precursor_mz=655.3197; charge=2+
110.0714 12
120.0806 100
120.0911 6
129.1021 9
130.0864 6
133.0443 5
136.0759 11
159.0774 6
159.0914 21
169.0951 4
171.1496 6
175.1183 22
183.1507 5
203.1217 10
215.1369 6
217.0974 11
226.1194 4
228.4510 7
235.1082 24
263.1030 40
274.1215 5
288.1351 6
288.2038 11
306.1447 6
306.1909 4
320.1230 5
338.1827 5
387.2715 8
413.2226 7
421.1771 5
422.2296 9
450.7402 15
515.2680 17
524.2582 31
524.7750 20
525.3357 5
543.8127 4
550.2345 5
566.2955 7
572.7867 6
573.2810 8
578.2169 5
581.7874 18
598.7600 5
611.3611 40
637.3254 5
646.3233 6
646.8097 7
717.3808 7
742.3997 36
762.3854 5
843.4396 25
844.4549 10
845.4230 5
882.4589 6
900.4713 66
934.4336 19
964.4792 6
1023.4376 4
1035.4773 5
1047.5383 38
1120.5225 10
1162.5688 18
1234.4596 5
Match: FDFGTMSHVIR, 99%
Mods: none
Molecular formula: C59H88N16O16S
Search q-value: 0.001
Residues whose order the peaks leave open: S7-H8
Annotated peaks: 110.0714: imm H; 120.0806: imm F; 159.0774: internal GT; 175.1183: y1; 235.1082: a2; 263.1030: b2; 288.1351: internal FGT-H2O; 288.2038: y2; 306.1447: internal FGT; 320.1230: internal DFG; 387.2715: y3; 413.2226: y7-H2O²⁺; 422.2296: y7²⁺; 450.7402: y8²⁺; 515.2680: y9-H2O²⁺; 550.2345: b5-H2O; 572.7867: y10-H2O²⁺; 573.2810: y10-NH3²⁺; 581.7874: y10²⁺; 611.3611: y5; 646.3233: prec-H2O²⁺; 646.8097: prec-NH3²⁺; 742.3997: y6; 882.4589: y8-H2O; 900.4713: y8; 1047.5383: y9; 1162.5688: y10

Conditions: The origin of the sample is Rattus norvegicus. Sample details: material: decellularized polycaprolactone fiber reinforced biotube. Proteolysis was carried out with trypsin. How were the spectra acquired? On Orbitrap Fusion, using HCD.